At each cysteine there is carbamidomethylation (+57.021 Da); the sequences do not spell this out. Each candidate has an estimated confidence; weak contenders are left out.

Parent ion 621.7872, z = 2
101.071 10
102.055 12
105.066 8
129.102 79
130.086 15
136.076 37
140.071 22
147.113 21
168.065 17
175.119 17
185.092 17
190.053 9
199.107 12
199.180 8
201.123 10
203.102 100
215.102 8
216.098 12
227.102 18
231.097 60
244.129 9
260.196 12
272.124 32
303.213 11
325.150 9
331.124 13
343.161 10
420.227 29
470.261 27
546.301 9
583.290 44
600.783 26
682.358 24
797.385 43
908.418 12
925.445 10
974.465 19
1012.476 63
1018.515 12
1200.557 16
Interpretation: TESQDVYCIK (very strong)
Elemental formula: C52H83N13O20S
Theoretical neutral mass: 1241.5598 Da
Precursor mass error: +0.0 ppm
Bond coverage: 8 of 9
Precursor neutral mass: 1241.560 Da
What each peak is: 101.071 imm. Q; 102.055 imm. E; 129.102 y1-H2O; 130.086 y1-NH3; 136.076 imm. Y; 147.113 y1; 203.102 a2; 215.102 DV internal; 216.098 SQ internal; 231.097 b2; 260.196 y2; 331.124 SQD internal; 343.161 QDV internal; 420.227 y3; 583.290 y4; 682.358 y5; 797.385 y6; 908.418 y7-NH3; 925.445 y7; 1012.476 y8

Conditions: The origin of the sample is Homo sapiens. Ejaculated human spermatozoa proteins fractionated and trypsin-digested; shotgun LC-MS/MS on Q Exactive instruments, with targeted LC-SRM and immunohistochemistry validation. Recorded for this sample: material: ejaculated spermatozoa. Digested with trypsin. Fragmented by HCD.